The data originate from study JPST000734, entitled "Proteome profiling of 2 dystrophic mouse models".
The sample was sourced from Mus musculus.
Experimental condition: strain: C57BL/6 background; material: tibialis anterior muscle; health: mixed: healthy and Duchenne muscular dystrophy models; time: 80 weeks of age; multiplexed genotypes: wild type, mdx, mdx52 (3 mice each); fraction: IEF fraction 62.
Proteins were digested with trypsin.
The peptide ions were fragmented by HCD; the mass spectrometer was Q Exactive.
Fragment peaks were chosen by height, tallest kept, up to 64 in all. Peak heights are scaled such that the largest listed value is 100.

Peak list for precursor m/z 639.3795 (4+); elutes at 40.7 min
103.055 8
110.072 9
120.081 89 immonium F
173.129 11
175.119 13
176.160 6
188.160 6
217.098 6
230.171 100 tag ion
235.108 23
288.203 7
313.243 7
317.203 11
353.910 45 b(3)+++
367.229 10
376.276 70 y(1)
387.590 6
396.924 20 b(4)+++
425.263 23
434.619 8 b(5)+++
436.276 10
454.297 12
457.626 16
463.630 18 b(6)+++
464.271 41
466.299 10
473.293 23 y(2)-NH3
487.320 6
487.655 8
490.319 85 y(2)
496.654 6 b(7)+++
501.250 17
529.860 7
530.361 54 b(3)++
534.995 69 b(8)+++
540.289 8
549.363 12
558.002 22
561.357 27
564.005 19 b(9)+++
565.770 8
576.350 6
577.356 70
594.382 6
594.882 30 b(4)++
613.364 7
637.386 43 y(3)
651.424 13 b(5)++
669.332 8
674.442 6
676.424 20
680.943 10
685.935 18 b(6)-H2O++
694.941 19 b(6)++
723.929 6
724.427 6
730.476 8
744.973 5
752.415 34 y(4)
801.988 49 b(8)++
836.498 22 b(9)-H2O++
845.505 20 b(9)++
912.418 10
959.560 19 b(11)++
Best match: [+229.1629]-K[+229.1629]K[+229.1629]DEISVDSLDFNK[+229.1629] [firm, 99%]
Calculated monoisotopic mass: 2553.4825 Da; Mass error: +2.5 ppm; Explained intensity: 63%; Bonds covered: 11 of 13; Order not fixed by the main ion series: K1-D3